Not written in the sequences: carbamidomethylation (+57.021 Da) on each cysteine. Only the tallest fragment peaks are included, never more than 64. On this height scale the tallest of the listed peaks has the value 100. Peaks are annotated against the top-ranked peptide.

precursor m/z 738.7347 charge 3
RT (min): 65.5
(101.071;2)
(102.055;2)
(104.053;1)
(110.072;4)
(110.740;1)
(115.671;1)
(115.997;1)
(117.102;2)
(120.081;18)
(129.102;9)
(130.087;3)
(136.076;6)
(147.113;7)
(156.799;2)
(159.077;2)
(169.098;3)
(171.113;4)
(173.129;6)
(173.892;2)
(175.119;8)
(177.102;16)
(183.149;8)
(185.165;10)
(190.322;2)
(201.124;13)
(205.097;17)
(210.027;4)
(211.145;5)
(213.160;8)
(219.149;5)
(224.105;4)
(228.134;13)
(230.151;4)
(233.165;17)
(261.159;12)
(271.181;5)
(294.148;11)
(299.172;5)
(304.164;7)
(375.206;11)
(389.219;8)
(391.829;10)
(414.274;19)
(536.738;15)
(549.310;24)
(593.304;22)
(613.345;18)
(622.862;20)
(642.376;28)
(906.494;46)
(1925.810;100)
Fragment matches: y1 (147.113), y2 (294.148), y5 (593.304), y8 (906.494), y11++ (622.862), b2 (205.097), b3 (304.164), y1-H2O (129.102), y1-NH3 (130.087), y2-CH4SO (230.151), y4-CH4SO (414.274), a2 (177.102), int QFI (389.219), imm(Q) (101.071), imm(M) (104.053), imm(F) (120.081), imm(Y) (136.076)
Proposed sequence: GFVQFIYDPIKTVIDLAM(+15.99)K
ID confidence: probable
Monoisotopic mass: 2213.1806 Da
Explained intensity: 38%
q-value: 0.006
Precursor neutral mass: 2213.182 Da
Order not shown by the fragments: G1-F2, Q4-D8, P9-K11, T12-I14, D15-A17

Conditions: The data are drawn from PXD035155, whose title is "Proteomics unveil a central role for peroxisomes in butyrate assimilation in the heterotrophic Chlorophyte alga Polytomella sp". The material is from Polytomella sp. SAG 198.80. The sample: strain: SAG 198.80; material: cells; medium: HBP medium with butyrate (1 gC/L); time: exponential growth phase. Proteolysis: trypsin. Run on Q Exactive HF.